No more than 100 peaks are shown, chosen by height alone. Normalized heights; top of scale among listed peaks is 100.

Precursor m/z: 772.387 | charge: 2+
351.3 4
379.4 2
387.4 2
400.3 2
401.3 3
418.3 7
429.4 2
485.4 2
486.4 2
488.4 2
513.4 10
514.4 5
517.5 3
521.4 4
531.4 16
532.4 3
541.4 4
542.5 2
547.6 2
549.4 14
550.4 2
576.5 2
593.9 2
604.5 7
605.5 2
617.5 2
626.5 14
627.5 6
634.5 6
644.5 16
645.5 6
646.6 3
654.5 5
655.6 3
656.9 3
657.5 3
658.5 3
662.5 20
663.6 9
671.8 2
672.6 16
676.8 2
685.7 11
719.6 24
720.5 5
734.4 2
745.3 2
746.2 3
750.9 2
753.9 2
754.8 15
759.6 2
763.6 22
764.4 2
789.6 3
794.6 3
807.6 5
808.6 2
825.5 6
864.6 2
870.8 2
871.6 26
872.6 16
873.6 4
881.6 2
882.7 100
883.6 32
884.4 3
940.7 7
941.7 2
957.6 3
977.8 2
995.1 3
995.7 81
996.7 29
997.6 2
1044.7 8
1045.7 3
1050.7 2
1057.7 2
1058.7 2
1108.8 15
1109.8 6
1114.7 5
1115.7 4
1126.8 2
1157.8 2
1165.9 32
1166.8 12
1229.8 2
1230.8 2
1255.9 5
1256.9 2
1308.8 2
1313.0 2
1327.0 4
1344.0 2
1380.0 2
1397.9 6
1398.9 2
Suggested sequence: SSGFGLIYDSVEAAK (secure)
Formula: C69H106N16O24; Monoisotopic mass: 1542.7566 Da; Backbone bonds with an ion: 12 of 14; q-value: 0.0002; Observed mass: 1542.759 Da; Order not fixed by the main ion series: G3-F4
Peak labels:
ion	m/z
y5	517.5
y6	604.5
y7	719.6
y8	882.7
y9	995.7
y10	1108.8
y11	1165.9
y13 2+	685.7
b4	379.4
b6	549.4
b7	662.5
b8	825.5
b9	940.7
b11	1126.8
b12	1255.9
b13	1327.0
b14	1397.9
y8-H2O	864.6
y9-H2O	977.8
b6-H2O	531.4
b7-H2O	644.5
b8-H2O	807.6
b13-H2O	1308.8
a6	521.4
a7	634.5
p-H2O 2+	763.6
b6-H2O isotope	532.4
b6 isotope	550.4
y6 isotope	605.5
b7-H2O isotope	645.5
b7 isotope	663.6
y7 isotope	720.5
b8-H2O isotope	808.6
y8 isotope	883.6
b9 isotope	941.7
y9 isotope	996.7
y10 isotope	1109.8
y11 isotope	1166.8
b12 isotope	1256.9
b14 isotope	1398.9

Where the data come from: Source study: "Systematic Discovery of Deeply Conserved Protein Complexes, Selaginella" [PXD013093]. The sample comes from Selaginella moellendorffii. Conditions of this sample: run type: fraction series; material: green tissue; extract: native protein extract, size exclusion chromatography; fraction: SEC fraction 04. The proteins underwent trypsin digestion. Mass spectrometer: Orbitrap Fusion Lumos. Fragments were measured at unit resolution, so match them within 0.5 m/z.